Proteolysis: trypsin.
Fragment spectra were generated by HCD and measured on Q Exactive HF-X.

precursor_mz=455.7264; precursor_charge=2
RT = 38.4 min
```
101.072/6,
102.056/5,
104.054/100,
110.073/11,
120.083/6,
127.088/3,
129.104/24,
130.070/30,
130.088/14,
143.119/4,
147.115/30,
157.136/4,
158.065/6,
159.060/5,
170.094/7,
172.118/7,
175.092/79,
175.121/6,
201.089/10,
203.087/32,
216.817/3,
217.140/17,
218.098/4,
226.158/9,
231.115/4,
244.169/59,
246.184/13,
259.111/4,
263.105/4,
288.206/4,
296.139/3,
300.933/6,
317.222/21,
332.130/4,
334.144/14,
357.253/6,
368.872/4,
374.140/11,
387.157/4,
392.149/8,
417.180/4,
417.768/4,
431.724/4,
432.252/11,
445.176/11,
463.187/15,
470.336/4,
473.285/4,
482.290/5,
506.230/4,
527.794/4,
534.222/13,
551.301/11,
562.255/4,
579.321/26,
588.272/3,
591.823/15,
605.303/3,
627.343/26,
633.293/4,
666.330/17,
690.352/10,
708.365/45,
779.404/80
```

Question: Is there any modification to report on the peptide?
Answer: None to report.

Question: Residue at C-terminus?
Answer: Lysine, symbol K.

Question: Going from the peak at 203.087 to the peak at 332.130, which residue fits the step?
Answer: It works out to 129.043, which fits glutamate (E) (residue mass 129.043).

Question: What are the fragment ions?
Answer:
ion	m/z
y1	147.12
y2	246.18
y3	317.22
y4	432.25
y5	579.32
y6	708.37
y7	779.40
b2	203.09
b3	332.13
y1-H2O	129.10
y1-NH3	130.09
y6-H2O	690.35
a2	175.09
AE internal	201.09
FD internal	263.11
FDA internal	334.14
EFD-H2O internal	374.14
EFD internal	392.15
AEFD internal	463.19
imm E	102.06
imm M	104.05
imm F	120.08

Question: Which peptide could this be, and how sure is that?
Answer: MAEFDAVK
Conf.: very high

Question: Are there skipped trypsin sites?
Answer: Count: 0.

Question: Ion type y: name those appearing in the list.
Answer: y1, y2, y3, y4, y5, y6 and y7.

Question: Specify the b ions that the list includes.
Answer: b2 and b3.